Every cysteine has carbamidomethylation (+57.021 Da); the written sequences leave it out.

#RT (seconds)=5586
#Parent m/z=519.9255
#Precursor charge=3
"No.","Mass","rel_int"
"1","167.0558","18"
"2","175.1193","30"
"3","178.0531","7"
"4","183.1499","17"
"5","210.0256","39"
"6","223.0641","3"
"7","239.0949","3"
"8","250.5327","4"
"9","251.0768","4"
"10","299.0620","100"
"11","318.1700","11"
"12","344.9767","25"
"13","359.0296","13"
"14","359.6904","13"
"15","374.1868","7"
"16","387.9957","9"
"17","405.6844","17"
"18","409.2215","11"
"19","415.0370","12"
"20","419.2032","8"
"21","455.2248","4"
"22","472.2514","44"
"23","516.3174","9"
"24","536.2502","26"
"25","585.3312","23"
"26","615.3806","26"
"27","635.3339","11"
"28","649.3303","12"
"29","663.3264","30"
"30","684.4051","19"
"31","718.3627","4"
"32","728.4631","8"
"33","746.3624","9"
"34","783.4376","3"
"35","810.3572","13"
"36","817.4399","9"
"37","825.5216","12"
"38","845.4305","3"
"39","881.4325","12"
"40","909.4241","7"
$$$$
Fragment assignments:
mz,ion
175.1193,y1 +R
536.2502,y4 +VM[Oxidation]D
649.3303,y5 +I
419.2032,b3 +FDR
663.3264,b5 +PF
810.3572,b6 +M[Oxidation]
405.6844,b6(2+)
909.4241,b7 +V
455.2248,b7(2+)
472.2514,y4-CH4SO
684.4051,y6-CH4SO
746.3624,b6-CH4SO
845.4305,b7-CH4SO
635.3339,a5
881.4325,a7
Proposed sequence: FDRPFM[Oxidation]VIVM[Oxidation]DR
Match confidence: 99%
Monoisotopic mass: 1556.7480 Da
Cleavages seen: 6 of 11
From protein: Thyroxine-binding globulin (LOC106580072, A0A1S3NL72)
Protein positions: 410-421
Taxon: Salmo salar
Measured neutral mass: 1556.755 Da

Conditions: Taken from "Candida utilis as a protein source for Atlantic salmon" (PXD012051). The sample originates from Salmo salar. The sample: material: blood plasma. The peptides come from proteins digested with trypsin. Acquisition instrument: Q Exactive.